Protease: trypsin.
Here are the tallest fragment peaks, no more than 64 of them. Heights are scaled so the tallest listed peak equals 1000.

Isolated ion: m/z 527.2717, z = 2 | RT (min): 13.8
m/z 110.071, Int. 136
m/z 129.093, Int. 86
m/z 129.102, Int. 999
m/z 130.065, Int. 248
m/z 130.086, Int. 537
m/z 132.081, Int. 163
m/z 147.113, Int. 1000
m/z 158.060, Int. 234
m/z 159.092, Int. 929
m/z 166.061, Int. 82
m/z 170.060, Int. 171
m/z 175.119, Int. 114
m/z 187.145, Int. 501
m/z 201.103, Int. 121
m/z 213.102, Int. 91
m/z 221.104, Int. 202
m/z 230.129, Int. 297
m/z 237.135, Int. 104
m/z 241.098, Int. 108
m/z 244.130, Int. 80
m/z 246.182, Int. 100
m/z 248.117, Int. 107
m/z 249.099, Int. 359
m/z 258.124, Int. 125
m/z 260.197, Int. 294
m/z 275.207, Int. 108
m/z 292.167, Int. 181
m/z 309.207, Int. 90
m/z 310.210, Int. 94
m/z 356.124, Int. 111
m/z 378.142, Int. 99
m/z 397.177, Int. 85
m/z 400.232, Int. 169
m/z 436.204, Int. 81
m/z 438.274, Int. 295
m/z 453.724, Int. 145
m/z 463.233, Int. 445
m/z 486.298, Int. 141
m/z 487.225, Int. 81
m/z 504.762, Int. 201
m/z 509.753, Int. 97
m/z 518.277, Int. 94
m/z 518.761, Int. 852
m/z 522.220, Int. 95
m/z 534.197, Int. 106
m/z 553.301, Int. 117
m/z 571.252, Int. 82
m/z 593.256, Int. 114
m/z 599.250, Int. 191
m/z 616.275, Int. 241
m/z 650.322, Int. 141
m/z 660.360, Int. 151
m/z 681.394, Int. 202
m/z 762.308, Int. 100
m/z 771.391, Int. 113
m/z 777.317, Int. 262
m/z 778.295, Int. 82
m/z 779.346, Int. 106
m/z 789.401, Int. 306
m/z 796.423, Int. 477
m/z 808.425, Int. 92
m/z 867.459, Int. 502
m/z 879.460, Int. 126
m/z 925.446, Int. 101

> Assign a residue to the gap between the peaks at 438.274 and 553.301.
The residue matching the gap of 115.027 is aspartate (D), residue mass 115.027.

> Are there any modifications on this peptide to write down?
No modification to report.

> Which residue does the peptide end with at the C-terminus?
Lysine, K.

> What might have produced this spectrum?
WADKDYKK, probability 0.99

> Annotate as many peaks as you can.
y1 = 147.113, y1-H2O = 129.102, imm(W) = 159.092, parent-NH3++ = 518.761, y1-NH3 = 130.086, y7 = 867.459, y6 = 796.423, a2 = 230.129, y3 = 438.274, b5 = 616.275, y5 = 681.394, b5-NH3 = 599.250, internal YK = 292.167, b2 = 258.124, y4 = 553.301, y2 = 275.207, b6 = 779.346, b6-NH3 = 762.308, internal DKDY = 522.220, internal DK = 244.130

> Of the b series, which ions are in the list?
b2, b5 and b6.

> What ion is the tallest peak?
m/z 147.113, ion y1, the last residue (K), charge 1+.

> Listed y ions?
y1, y2, y3, y4, y5, y6 and y7.

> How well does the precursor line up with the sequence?
Calculated m/z: 527.2718; error: -0.2 ppm.